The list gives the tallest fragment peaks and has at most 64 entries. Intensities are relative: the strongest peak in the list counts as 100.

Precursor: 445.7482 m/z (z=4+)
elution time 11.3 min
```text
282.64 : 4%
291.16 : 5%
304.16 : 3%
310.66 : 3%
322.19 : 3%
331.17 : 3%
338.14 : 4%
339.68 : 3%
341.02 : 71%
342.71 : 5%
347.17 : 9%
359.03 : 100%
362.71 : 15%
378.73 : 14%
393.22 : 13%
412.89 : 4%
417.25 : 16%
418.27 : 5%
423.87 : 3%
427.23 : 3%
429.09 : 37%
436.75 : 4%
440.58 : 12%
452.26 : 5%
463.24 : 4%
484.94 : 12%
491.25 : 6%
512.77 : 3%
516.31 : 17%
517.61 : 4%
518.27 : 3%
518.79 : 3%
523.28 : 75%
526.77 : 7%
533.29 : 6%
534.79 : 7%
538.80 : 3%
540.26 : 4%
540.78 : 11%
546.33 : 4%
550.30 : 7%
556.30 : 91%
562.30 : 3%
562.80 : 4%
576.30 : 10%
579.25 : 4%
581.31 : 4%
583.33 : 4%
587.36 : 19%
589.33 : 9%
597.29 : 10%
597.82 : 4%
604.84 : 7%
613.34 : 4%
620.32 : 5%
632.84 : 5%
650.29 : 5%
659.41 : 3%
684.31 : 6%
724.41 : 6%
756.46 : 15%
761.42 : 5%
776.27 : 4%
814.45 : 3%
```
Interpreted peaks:
y2 +ER 304.16
y3 +I 417.25
y4 +V 516.31
y5 +A 587.36
y6 +H 724.41
y6++ 362.71
y7++ +E 427.23
y9++ +SK 534.79
y12+++ +REV 484.94
y13+++ +D 523.28
y14+++ +V 556.30
b5 613.34
b11++ 632.84
Proposed peptides: {"LVDREVSKEHAVIER": 0.99}
Modifications: none
Chemical formula: C76H130N24O25
Calculated monoisotopic mass: 1778.9639 Da
Mass error: -0.1 ppm
Explained intensity: 36%
Protein: Adenylate cyclase (MXAN_3956, Q1D5D7)
Order not shown by the fragments: R4-E5, S7-K8, E14-R15
Probable second peptide in the scan: AEHGPSASGM(ox)AFR, charge 3, m/z 445.20; its peaks: y2 322.19, y3 393.22, y4 540.26, b7 650.29, y6 684.31

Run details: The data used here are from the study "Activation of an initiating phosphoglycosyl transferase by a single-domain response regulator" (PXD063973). Material from Myxococcus xanthus DK 1622 was analysed. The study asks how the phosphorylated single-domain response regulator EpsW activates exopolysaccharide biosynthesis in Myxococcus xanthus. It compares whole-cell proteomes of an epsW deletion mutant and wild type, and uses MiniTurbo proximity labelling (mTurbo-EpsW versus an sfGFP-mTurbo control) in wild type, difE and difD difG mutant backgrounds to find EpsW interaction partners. The protease used was trypsin. Instrument used: Orbitrap Exploris 480. Fragmentation used: HCD.